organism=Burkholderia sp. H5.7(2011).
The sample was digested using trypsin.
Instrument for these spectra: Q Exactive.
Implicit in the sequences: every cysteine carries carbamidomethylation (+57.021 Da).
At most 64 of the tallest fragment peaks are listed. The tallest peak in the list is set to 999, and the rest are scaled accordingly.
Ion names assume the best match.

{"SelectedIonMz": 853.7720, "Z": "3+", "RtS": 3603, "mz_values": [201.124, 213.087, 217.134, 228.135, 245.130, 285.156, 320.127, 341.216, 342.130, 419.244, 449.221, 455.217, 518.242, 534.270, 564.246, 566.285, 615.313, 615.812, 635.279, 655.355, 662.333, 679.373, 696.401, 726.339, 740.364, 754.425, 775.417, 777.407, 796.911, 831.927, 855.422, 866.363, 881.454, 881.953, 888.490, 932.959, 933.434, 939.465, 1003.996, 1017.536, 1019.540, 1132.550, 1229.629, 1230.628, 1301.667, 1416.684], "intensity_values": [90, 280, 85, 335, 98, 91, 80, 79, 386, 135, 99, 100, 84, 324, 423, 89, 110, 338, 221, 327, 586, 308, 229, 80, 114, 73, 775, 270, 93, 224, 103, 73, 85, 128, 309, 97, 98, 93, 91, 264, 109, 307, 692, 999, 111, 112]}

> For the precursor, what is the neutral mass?
2558.294 Da, i.e. (m/z − 1.00728) × 3.

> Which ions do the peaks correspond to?
419.244: y3 +MIR
534.270: y4 +D
662.333: y5 +Q
775.417: y6 +I
888.490: y7 +I
1017.536: y8 +E
1132.550: y9 +D
1229.629: y10 +P
615.313: y10++
740.364: y20+++
228.135: b2 +LN
341.216: b3 +I
696.401: b7
679.373: b7-NH3
213.087: int PD
217.134: int PF-CO
245.130: int PF
285.156: int NIG
342.130: int PDE
449.221: int PFGF
455.217: int PDEI
564.246: int PFGFD
635.279: int PFGFDA
1230.628: y10 isotope

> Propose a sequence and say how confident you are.
LNIGNLAPFGFDAPDEIIQDMIR 99%